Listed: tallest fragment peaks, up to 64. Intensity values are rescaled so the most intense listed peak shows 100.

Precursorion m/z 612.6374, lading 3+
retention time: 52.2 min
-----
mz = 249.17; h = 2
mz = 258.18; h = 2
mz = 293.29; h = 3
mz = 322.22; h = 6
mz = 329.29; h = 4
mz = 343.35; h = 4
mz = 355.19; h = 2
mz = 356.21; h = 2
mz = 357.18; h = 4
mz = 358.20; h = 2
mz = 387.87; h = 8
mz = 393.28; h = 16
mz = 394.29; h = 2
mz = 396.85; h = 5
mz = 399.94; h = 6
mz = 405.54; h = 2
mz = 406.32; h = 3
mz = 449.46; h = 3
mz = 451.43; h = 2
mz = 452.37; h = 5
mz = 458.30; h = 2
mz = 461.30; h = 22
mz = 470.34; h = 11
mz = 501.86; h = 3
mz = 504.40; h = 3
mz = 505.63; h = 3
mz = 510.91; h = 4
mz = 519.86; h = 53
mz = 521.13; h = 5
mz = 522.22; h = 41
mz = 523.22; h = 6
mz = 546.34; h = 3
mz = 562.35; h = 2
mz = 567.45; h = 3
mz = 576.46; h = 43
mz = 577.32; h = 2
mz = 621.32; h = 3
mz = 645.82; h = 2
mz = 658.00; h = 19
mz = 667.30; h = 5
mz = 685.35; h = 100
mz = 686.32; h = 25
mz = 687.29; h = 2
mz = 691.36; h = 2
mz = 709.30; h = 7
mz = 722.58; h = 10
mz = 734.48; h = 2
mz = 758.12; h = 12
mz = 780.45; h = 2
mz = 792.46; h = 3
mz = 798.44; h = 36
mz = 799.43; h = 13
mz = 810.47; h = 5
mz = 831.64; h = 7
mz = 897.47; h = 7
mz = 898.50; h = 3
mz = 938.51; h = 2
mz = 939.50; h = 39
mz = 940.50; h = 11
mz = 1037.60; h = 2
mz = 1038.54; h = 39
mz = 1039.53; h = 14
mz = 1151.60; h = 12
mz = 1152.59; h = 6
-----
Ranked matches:
  (itraq8)-TDSTTEVIYEAM(ox)R - 99%
Mods: an iTRAQ 8-plex tag on the N-terminus and oxidation on M12; Calculated monoisotopic mass: 1834.8925 Da; Matched intensity: 88%; Source protein: DCC-interacting protein 13-beta (Appl2, B4F779); Residues: 504-516; Measured neutral mass: 1834.890 Da
Peaks accounted for: y(2) 322.22 | y(3) 393.28 | y(4) 522.22 | y(5) 685.35 | y(5)++ 343.35 | y(6) 798.44 | y(6)++ 399.94 | y(7) 897.47 | y(7)++ 449.46 | b(1) 406.32 | b(4) 709.30 | b(5) 810.47 | b(6) 939.50 | b(6)++ 470.34 | b(7) 1038.54 | b(7)++ 519.86 | b(8) 1151.60 | b(8)++ 576.46 | b(9)++ 658.00 | b(10)++ 722.58 | b(11)++ 758.12 | b(12)++ 831.64 | y(5)-H2O 667.30 | y(6)-H2O 780.45 | b(5)-H2O 792.46 | b(6)-H2O++ 461.30 | b(7)-H2O++ 510.91 | b(8)-H2O++ 567.45 | y(3) M+1 394.29 | y(4) M+1 523.22 | y(5) M+1 686.32 | y(6) M+1 799.43 | y(7) M+1 898.50 | b(6) M+1 940.50 | b(7) M+1 1039.53 | b(8) M+1 1152.59

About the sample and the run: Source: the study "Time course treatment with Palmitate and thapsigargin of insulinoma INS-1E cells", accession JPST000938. The sample is from Rattus rattus. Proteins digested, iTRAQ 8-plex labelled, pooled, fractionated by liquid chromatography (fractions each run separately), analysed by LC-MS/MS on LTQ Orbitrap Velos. Sample details: material: INS-1E insulinoma cells; strain: INS-1E. Proteins were cut into peptides with trypsin. Instrument = LTQ Orbitrap Velos; fragmentation = CID. The fragment scans are low resolution (about ±0.5 m/z).